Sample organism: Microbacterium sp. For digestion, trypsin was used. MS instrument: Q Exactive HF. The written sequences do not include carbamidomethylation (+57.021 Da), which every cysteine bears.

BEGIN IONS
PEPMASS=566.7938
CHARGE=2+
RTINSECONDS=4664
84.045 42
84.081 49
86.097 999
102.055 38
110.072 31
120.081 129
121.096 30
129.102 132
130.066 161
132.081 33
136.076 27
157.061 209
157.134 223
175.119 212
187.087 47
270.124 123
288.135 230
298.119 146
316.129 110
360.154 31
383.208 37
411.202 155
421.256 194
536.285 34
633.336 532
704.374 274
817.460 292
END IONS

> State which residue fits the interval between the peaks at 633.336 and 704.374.
The gap is 71.038, which matches alanine (A), residue mass 71.037.

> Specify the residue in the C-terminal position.
Arginine, symbol R.

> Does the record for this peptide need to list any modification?
Negative.

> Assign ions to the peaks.
- imm. E-18, 84.05
- imm. L/I, 86.10
- a1, 102.06
- imm. F, 120.08
- y1, 175.12
- a2, 288.14
- b2-18, 298.12
- b2, 316.13
- internal PDF, 360.15
- b3-18, 411.20
- y3, 421.26
- y4, 536.29
- y5, 633.34
- y6, 704.37
- y7, 817.46

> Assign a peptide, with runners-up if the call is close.
EWLAPDFVR, 99%

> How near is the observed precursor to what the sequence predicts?
Theoretical m/z = 566.7929, thus error = +1.5 ppm.

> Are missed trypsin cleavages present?
Count: 0.

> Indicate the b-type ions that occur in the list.
b2.

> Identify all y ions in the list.
y1, y3, y4, y5, y6 and y7.